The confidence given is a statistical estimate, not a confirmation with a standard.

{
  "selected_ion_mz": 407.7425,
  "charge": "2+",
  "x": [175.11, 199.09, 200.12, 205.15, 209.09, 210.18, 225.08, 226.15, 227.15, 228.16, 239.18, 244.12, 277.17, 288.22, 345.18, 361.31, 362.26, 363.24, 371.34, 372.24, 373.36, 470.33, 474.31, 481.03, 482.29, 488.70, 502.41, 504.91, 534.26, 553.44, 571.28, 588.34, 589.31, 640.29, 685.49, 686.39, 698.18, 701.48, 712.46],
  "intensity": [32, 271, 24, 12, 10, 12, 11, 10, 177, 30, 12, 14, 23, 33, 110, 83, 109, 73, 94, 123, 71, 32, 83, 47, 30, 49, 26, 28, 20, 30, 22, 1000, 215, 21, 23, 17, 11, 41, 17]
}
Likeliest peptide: LLNEGIR
Confidence: tentative, 45%
Other possibilities: LINEGLR - tentative, 40%; ILNDALR - doubtful, 10%
Precursor neutral mass: 813.470 Da
Identified fragments under the best match:
  175.11 y1
  288.22 y2
  345.18 y3
  474.31 y4
  588.34 y5
  701.48 y6
  227.15 b2
  470.33 b4
  640.29 b6
  571.28 y5-NH3
  199.09 a2
  589.31 y5+i

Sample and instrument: The biological source of the sample is Arabidopsis thaliana. Digested with trypsin. Acquisition was done on LTQ Orbitrap Velos. Expect fragment mass errors of up to 0.5 m/z.